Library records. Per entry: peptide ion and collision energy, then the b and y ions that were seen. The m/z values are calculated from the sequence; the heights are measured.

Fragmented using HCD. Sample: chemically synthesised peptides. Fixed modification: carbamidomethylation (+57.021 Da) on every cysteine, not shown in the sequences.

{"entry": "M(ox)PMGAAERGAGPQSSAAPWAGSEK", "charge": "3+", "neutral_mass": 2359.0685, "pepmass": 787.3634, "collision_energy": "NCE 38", "m_z": [1090.516, 1003.484, 992.977, 964.466, 928.948, 916.452, 845.415, 774.378, 722.347, 677.325, 491.246, 420.209, 387.693, 363.187, 276.155, 245.095, 147.113], "I": [114, 142, 339, 79, 74, 127, 190, 999, 73, 131, 652, 525, 110, 197, 129, 195, 272], "annotation": ["y11", "y10", "y21++", "y20++", "y19++", "y9", "y8", "y7", "y15++", "y6", "y5", "y4", "y7++", "y3", "y2", "b2", "y1"]}

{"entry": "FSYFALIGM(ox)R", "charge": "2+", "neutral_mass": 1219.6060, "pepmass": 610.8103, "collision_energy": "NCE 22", "m_z": [1073.545, 1046.502, 986.513, 899.466, 842.445, 823.449, 729.361, 676.381, 616.277, 605.344, 545.239, 537.276, 493.760, 492.260, 412.228, 398.171, 379.176, 322.154, 235.108, 175.119], "I": [144, 13, 363, 11, 189, 999, 175, 824, 148, 634, 155, 50, 330, 501, 25, 263, 612, 43, 219, 46], "annotation": ["y9", "b9", "y8", "b8", "b7", "y7", "b6", "y6", "b5", "y5", "b4", "y9++", "y8++", "y4", "y7++", "b3", "y3", "y2", "b2", "y1"]}

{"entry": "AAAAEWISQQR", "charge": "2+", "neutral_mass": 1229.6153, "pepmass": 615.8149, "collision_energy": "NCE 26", "m_z": [1088.548, 1056.511, 1017.511, 946.474, 928.452, 817.432, 800.394, 713.362, 631.352, 600.278, 580.296, 544.778, 518.268, 509.259, 473.741, 431.236, 414.198, 409.219, 316.180, 303.178, 285.156, 214.119, 175.119, 143.081], "I": [158, 15, 308, 653, 42, 999, 64, 149, 678, 271, 21, 82, 959, 43, 37, 164, 254, 45, 8, 114, 247, 427, 77, 245], "annotation": ["y9", "b10", "y8", "y7", "b9", "y6", "b8", "b7", "y5", "b6", "y10++", "y9++", "y4", "y8++", "y7++", "y3", "b5", "y6++", "y5++", "y2", "b4", "b3", "y1", "b2"]}

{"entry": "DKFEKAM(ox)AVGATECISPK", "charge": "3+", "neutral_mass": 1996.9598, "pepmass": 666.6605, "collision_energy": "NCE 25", "m_z": [1132.567, 1061.530, 962.461, 937.445, 905.440, 877.926, 866.408, 834.403, 834.392, 804.392, 739.871, 733.355, 697.835, 648.335, 633.313, 604.312, 582.790, 547.271, 531.268, 520.240, 518.760, 469.226, 433.707, 417.705, 391.198, 331.198, 244.166, 244.129, 147.113], "I": [48, 65, 999, 77, 152, 996, 43, 301, 301, 175, 91, 149, 35, 61, 56, 139, 96, 124, 49, 143, 416, 180, 32, 52, 59, 170, 177, 239, 63], "annotation": ["y11", "y10", "y9", "b8", "y8", "y16++", "b7", "y7", "b15++", "y15++", "y14++", "y6", "b13++", "b5", "b12++", "y5", "b11++", "b10++", "y10++", "b4", "b9++", "b8++", "b7++", "y7++", "b3", "y3", "y2", "b2", "y1"]}